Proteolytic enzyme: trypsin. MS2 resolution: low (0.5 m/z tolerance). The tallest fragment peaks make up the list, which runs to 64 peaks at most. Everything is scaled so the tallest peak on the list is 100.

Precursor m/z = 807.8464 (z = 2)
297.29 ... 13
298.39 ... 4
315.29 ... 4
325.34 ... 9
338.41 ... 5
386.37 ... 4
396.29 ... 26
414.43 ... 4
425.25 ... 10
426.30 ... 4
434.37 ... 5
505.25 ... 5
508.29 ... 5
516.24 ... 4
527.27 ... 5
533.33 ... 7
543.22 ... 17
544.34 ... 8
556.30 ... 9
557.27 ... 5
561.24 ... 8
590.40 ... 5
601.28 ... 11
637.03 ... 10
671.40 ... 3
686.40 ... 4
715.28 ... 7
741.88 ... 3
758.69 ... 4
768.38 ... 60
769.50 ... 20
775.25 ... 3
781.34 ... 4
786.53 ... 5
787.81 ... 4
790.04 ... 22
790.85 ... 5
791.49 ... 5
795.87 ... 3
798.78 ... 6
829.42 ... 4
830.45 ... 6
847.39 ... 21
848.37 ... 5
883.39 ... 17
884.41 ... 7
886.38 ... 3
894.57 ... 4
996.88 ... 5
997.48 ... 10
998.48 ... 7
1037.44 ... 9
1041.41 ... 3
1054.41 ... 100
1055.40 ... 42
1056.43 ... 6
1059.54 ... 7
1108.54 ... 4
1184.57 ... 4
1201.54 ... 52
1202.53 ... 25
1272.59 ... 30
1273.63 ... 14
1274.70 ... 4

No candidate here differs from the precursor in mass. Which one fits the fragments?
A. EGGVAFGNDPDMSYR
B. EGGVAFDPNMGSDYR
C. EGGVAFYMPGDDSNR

Selected: A, EGGVAFGNDPDMSYR.

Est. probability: 99%
Ion assignments: 425.25: y3 | 556.30: y4 | 671.40: y5 | 768.38: y6 | 883.39: y7 | 997.48: y8 | 1054.41: y9 | 1201.54: y10 | 1272.59: y11 | 637.03: y11^2+ | 686.40: y12^2+ | 561.24: b6 | 847.39: b9 | 1059.54: b11 | 1037.44: y9-NH3 | 1184.57: y10-NH3 | 325.34: b4-H2O | 396.29: b5-H2O | 543.22: b6-H2O | 829.42: b9-H2O | 830.45: b9-NH3 | 1041.41: b11-H2O | 315.29: a4 | 533.33: a6 | 601.28: y10^2+ or b7-NH3 | 544.34: b6-H2O 13C | 769.50: y6 13C | 848.37: b9 13C | 884.41: y7 13C | 998.48: y8 13C | 1055.40: y9 13C | 1202.53: y10 13C | 1273.63: y11 13C